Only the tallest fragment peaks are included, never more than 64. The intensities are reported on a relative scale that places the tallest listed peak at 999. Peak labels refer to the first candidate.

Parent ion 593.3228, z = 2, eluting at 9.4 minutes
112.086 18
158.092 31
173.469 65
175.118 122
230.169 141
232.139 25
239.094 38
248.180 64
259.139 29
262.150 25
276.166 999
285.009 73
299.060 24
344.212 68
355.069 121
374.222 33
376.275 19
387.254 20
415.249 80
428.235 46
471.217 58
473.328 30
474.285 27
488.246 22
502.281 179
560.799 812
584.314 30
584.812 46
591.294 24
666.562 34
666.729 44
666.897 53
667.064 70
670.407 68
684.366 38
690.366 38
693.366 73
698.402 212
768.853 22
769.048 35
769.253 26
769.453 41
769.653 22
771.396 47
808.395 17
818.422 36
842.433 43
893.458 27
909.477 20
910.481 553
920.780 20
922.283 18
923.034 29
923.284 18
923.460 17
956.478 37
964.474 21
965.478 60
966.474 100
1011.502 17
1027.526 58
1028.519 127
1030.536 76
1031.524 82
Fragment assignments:
276.166: y2
910.481: b7
698.402: b5
502.281: b3
230.169: tag ion
175.118: y1
415.249: b2
670.407: a5
344.212: b1
471.217: y4-NH3
771.396: y7
584.812: precursor-NH3²⁺
842.433: y8
684.366: y6
158.092: y1-NH3
584.314: precursor-H2O²⁺
259.139: y2-NH3
893.458: b7-NH3
474.285: a3
488.246: y4
387.254: a2
112.086: immonium R-NH3
Sequence: [TMT6plex]-NASPVPDTR
Conf.: 99%
Modifications: a TMT 6/10/11-plex tag on the N-terminus | Formula: C47[13C]4H85N14[15N]O17 | Share of listed intensity explained: 52% | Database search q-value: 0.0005 | Taxon: Chaetomium thermophilum | Order not shown by the fragments: P4-V5, P6-D7

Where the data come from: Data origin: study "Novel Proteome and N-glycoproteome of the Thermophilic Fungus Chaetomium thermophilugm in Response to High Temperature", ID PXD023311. The sample derives from Thermochaetoides thermophila. Protein cleavage by trypsin. Peptides were fragmented with HCD and the spectra were recorded on Q Exactive Plus.